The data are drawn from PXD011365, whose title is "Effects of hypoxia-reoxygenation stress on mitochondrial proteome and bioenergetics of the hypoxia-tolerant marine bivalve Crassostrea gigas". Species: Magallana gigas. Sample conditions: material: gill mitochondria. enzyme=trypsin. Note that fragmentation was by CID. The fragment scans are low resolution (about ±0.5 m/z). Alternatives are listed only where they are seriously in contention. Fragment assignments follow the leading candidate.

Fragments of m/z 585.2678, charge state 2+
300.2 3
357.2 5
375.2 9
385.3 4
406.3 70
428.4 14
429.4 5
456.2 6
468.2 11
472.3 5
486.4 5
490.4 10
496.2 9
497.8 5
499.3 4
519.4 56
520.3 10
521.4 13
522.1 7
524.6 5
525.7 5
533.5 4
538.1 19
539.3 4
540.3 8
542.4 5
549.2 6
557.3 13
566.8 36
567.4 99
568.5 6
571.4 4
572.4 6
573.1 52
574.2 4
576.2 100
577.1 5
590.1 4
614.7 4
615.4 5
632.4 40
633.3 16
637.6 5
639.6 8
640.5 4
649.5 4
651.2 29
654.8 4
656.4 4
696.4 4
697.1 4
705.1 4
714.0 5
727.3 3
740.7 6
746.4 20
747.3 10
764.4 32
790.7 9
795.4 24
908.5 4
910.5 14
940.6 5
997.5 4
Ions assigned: precursor-H2O++ = 576.2, y4 = 406.3, y5 = 519.4, y6 = 632.4, b7 = 764.4, b6 = 651.2, y7 = 795.4, b7-H2O = 746.4, b5 = 538.1, y8 = 910.5, y9-H2O++ = 490.4, b7-H2O M+1 = 747.3, b4 = 375.2, b4-H2O = 357.2, y6-NH3 = 615.4, a9 = 908.5, y9++ = 499.3, b5 M+1 = 539.3, y9 = 997.5
Suggested sequence: DGSDYILN[+0.9840]GSK, 95%
Monoisotopic mass: 1168.5248 Da
Error: -3.2 ppm
Matched intensity: 51%
Bonds covered: 6 of 10
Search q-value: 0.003
Neutral mass: 1168.521 Da